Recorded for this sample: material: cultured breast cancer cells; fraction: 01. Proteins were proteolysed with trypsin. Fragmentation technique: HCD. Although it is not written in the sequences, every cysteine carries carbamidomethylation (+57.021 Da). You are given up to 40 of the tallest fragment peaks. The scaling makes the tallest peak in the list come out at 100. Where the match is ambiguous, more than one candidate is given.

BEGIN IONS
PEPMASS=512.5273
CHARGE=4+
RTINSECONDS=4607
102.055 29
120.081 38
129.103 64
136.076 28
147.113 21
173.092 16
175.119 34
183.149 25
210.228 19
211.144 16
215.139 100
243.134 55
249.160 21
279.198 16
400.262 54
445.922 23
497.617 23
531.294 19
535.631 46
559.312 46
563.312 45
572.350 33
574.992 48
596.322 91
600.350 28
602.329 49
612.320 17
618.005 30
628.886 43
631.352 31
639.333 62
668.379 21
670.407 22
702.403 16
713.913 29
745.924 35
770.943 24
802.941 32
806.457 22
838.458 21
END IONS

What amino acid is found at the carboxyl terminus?
Arginine (R)

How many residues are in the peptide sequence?
A total of 17 residues.

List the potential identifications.
LEEANSM[Oxidation]LTKDIEILRR
P(correct): 0.99

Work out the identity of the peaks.
175.119	y1
279.198	y4++
400.262	y6++
572.350	y9++
628.886	y10++
702.403	y11++
745.924	y12++
497.617	y12+++
802.941	y13++
535.631	y13+++
838.458	y14++
559.312	y14+++
602.329	y15+++
243.134	b2
670.407	y11-CH4SO++
770.943	y13-CH4SO++
806.457	y14-CH4SO++
215.139	a2
102.055	imm(E)